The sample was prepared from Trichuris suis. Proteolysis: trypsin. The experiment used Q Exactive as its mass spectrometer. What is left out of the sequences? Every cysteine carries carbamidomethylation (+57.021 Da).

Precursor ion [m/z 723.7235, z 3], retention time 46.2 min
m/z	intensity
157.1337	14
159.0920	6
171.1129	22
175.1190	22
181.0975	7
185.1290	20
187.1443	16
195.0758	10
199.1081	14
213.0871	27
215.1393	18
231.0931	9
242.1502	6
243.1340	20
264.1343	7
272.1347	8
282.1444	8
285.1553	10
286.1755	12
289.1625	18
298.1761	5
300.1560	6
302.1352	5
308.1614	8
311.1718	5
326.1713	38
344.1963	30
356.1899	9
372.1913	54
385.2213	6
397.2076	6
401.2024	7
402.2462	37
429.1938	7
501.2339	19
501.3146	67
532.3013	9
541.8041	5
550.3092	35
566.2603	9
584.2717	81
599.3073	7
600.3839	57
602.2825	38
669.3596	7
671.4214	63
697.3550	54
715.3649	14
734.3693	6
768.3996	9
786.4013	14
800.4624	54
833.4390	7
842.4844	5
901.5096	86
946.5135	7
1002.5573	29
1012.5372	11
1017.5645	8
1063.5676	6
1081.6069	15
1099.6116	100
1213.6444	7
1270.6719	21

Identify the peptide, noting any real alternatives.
{"[Gln->pyro-Glu]-QFIETLALGNPTTEAVVLNR": "confident, 99%"}

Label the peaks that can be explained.
y(1)	175.12
y(2)	289.16
y(3)	402.25
y(4)	501.31
y(5)	600.38
y(6)	671.42
y(7)	800.46
y(8)	901.51
y(9)	1002.56
y(10)	1099.61
y(10)(2+)	550.31
y(11)	1213.64
y(12)	1270.67
b(3)	372.19
b(4)	501.23
b(5)	602.28
b(6)	715.36
b(7)	786.40
y(2)-17	272.13
y(3)-17	385.22
y(10)-18	1081.61
b(5)-18	584.27
b(6)-18	697.36
b(7)-18	768.40
a(3)	344.20
int. LA-28	157.13
int. LG	171.11
int. PT-18	181.10
int. LA	185.13
int. TL-28	187.14
int. PT	199.11
int. TL	215.14
int. ALG	242.15
int. IE	243.13
int. PTT-18	282.14
int. LGN	285.16
int. TLA	286.18
int. PTT	300.16
int. TEA	302.14
int. ALGN	356.19
int. TEAV	401.20
int. PTTEAV	599.31

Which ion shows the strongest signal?
m/z 1099.6116 corresponds to y(10), i.e. the last 10 residues (PTTEAVVLNR), charge 1+.

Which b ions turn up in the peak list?
b3, b4, b5, b6 and b7.